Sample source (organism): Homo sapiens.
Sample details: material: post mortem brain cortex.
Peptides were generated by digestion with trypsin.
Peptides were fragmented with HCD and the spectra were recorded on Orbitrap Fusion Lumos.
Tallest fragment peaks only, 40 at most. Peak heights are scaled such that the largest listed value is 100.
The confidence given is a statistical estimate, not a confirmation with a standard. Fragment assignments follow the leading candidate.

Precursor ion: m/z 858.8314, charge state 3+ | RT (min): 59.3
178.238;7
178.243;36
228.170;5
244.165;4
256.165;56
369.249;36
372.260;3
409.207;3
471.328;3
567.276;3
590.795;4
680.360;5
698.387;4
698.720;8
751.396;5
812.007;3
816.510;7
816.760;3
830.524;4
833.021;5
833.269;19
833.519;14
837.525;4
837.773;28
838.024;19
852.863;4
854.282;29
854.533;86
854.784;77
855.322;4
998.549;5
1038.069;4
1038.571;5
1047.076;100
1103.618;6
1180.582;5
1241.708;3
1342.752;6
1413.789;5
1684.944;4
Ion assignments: 244.165 [y2]; 372.260 [y3]; 471.328 [y4]; 1241.708 [y11]; 1342.752 [y12]; 1413.789 [y13]; 1684.944 [y16]; 998.549 [y19²⁺]; 1047.076 [y20²⁺]; 1103.618 [y21²⁺]; 256.165 [b2]; 369.249 [b3]; 1038.069 [y20-H2O²⁺]; 1038.571 [y20-NH3²⁺]; 228.170 [a2]; 409.207 [PPDV internal]; 567.276 [PPDVSA internal]
Peptide call: [Carbamyl]-VLLLPPDVSALATQAEIESIVKPK (tentative)
Measured neutral mass: 2573.472 Da